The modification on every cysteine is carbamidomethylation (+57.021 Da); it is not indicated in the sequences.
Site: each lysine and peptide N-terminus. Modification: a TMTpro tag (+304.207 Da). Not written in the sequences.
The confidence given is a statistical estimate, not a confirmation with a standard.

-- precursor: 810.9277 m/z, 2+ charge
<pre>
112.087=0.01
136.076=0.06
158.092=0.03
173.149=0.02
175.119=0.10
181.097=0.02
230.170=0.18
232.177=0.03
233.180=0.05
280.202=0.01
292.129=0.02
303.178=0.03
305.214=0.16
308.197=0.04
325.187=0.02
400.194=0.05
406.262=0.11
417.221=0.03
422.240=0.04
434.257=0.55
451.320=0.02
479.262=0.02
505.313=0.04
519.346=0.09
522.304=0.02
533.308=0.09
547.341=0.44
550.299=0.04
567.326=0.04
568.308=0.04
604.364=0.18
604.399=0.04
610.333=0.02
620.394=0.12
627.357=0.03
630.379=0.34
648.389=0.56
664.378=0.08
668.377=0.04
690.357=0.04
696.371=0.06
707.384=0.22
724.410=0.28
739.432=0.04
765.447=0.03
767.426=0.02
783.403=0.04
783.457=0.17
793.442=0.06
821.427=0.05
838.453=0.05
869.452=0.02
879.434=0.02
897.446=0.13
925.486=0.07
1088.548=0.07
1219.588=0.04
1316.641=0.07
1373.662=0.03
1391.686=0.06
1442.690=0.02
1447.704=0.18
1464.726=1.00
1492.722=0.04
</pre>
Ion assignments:
175.119 → y1
303.178 → y3
417.221 → y4
627.357 → y6
724.410 → y7
838.453 → y8
925.486 → y9
1088.548 → y10
1219.588 → y11
533.308 → b2
696.371 → b3
783.403 → b4
897.446 → b5
158.092 → y1-NH3
400.194 → y4-NH3
610.333 → y6-NH3
707.384 → y7-NH3
821.427 → y8-NH3
879.434 → b5-H2O
505.313 → a2
668.377 → a3
869.452 → a5
308.197 → int. PPI
325.187 → int. PIN
422.240 → int. NPPI
479.262 → int. PPING
550.299 → int. PPINGA
112.087 → imm. R-NH3
136.076 → imm. Y
305.214 → cleaved tag
Likeliest peptide: PMYSNPPINGAR
Match confidence: 99%
Other contenders: nothing close
Modified residues: only the fixed ones
Molecular formula: C65[13C]7H114N18[15N]2O20S
Calculated mass: 1619.8415 Da
Precursor error: -0.4 ppm
Share of listed intensity explained: 29%
Bonds covered: 9 of 11
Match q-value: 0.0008
Protein match: Aspartate aminotransferase (GOT2, A0A9F2R7H5)
Protein positions: 308-319
Organism: Python bivittatus
Measured neutral mass: 1619.841 Da

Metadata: The sample derives from Python bivittatus. The sample: material: heart ventricle tissue; mixed: pooled feeding timepoints (TMT multiplex). The digest was prepared with trypsin. Source instrument: Q Exactive HF-X. Processing: isotope clusters collapsed and converted to charge 1; other peaks left as measured.